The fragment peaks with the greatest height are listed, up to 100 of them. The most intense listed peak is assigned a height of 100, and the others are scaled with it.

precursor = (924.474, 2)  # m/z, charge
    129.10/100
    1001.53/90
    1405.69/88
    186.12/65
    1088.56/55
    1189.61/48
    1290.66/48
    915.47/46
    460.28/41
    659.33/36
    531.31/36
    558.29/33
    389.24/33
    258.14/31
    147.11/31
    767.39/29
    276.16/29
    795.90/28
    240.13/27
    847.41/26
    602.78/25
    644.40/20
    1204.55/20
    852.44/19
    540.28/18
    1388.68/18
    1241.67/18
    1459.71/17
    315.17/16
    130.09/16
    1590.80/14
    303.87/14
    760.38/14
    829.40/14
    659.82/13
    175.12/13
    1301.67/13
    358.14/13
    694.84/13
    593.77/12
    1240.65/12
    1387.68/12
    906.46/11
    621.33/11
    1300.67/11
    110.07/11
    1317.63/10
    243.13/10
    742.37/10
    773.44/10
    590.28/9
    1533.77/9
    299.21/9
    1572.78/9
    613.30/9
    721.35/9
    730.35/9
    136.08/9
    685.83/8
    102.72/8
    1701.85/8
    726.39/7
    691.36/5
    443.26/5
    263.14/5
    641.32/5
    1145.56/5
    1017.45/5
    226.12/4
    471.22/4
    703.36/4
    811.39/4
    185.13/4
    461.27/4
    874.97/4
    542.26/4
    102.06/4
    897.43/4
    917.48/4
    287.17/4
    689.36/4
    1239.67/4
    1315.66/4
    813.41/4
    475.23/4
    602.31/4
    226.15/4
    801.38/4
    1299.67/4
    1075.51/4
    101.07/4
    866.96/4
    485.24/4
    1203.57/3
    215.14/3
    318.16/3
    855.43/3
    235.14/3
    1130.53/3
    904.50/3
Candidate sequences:
#1 GSLGKDTTSPMELAALEK - high, 99%
Modifications: none | Monoisotopic mass: 1846.9346 Da | Backbone bonds with an ion: 15 of 17 | Source protein: Phosphofurin acidic cluster sorting protein 1 (PACS1, Q6VY07) | Protein positions: 422-439 | Observed mass: 1846.933 Da | Order not shown by the fragments: G1-S2, P10-M11
Explained peaks: [(102.06, "immonium E"), (129.10, "y1-H2O"), (130.09, "y1-NH3"), (147.11, "y1"), (185.13, "internal-LA"), (186.12, "internal-GK"), (215.14, "internal-EL-CO"), (240.13, "b3-H2O"), (243.13, "internal-EL"), (258.14, "b3"), (276.16, "y2"), (287.17, "a4"), (299.21, "internal-LGK"), (315.17, "b4"), (358.14, "internal-PME"), (389.24, "y3"), (443.26, "b5"), (460.28, "y4"), (471.22, "internal-PMEL"), (531.31, "y5"), (540.28, "b6-H2O"), (542.26, "internal-PMELA"), (558.29, "b6"), (593.77, "b12-H2O^2"), (602.78, "b12^2"), (613.30, "internal-PMELAA"), (641.32, "b7-H2O"), (644.40, "y6"), (659.33, "b7"), (685.83, "b14-H2O^2"), (694.84, "b14^2"), (721.35, "b15-H2O^2"), (730.35, "b15^2"), (742.37, "b8-H2O"), (760.38, "b8"), (767.39, "y14^2"), (773.44, "y7"), (795.90, "y15^2"), (829.40, "b9-H2O"), (847.41, "b9"), (852.44, "y16^2"), (915.47, "parent-H2O^2"), (1001.53, "y9"), (1075.51, "b11"), (1088.56, "y10"), (1189.61, "y11"), (1204.55, "b12"), (1290.66, "y12"), (1317.63, "b13"), (1387.68, "y13-H2O"), (1388.68, "b14"), (1405.69, "y13"), (1459.71, "b15"), (1533.77, "y14"), (1572.78, "b16"), (1590.80, "y15")]

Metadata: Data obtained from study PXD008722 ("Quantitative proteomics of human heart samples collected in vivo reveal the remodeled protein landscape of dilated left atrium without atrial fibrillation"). The material is from Homo sapiens. Sample conditions: material: right atrium biopsy; clinical group: mitral valve regurgitation; fraction: 8. Proteolysis was carried out with trypsin. Spectra were acquired by HCD fragmentation; the instrument was Q Exactive.